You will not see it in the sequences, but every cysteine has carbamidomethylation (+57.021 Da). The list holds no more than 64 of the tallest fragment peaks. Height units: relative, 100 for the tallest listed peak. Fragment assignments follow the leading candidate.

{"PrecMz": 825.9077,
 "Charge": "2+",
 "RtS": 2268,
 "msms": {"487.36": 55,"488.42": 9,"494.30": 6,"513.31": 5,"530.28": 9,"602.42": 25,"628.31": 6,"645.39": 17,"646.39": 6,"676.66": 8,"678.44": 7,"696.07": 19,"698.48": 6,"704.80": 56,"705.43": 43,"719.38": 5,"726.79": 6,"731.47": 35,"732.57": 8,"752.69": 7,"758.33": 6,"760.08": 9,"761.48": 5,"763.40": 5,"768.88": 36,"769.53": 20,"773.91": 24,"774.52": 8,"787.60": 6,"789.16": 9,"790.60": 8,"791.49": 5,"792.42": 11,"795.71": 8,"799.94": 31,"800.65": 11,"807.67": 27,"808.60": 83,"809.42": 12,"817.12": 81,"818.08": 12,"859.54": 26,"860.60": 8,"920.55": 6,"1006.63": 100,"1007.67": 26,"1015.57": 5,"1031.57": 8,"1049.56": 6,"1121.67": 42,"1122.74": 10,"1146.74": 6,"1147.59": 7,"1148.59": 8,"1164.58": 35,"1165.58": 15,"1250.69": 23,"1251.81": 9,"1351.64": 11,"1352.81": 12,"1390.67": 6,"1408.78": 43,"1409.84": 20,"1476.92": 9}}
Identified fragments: 1006.63 is y8, 817.12 is prec-H2O^2+, 704.80 is y12^2+, 487.36 is y4, 1408.78 is y12, 1121.67 is y9, 768.88 is y13^2+, 731.47 is y6, 1164.58 is b10, 859.54 is y7, 1007.67 is y8 13C, 602.42 is y5, 1250.69 is y10, 1409.84 is y12 13C, 696.07 is y12-H2O^2+, 645.39 is b6, 1165.58 is b10 13C, 792.42 is b7, 1351.64 is y11, 1122.74 is y9 13C, 760.08 is y13-H2O^2+, 488.42 is y4 13C, 530.28 is b5, 1476.92 is b13, 1251.81 is y10 13C, 676.66 is y11^2+, 860.60 is y7 13C, 732.57 is y6 13C, 1031.57 is b9-H2O, 774.52 is b7-H2O, 1147.59 is b10-NH3, 1390.67 is y12-H2O, 646.39 is b6 13C, 628.31 is b6-NH3, 1146.74 is b10-H2O, 1049.56 is b9, 920.55 is b8, 513.31 is b5-NH3
Hits:
1) NKGTEDFKEDAIQR, confident, 99%
Elemental formula: C69H111N21O26; Precursor error: -0.0 ppm; Explained intensity: 68%; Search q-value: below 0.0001; Protein: Allophanate hydrolase subunit 2 (NWMN_0686, A0A0H3KF20); Protein positions: 197-210; Observed mass: 1649.801 Da; Order not shown by the fragments: A11-Q13

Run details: Species: Staphylococcus aureus subsp. aureus str. Newman. Digestion enzyme: trypsin. Precursor fragmentation: CID. Fragment m/z values are accurate only to about 0.5.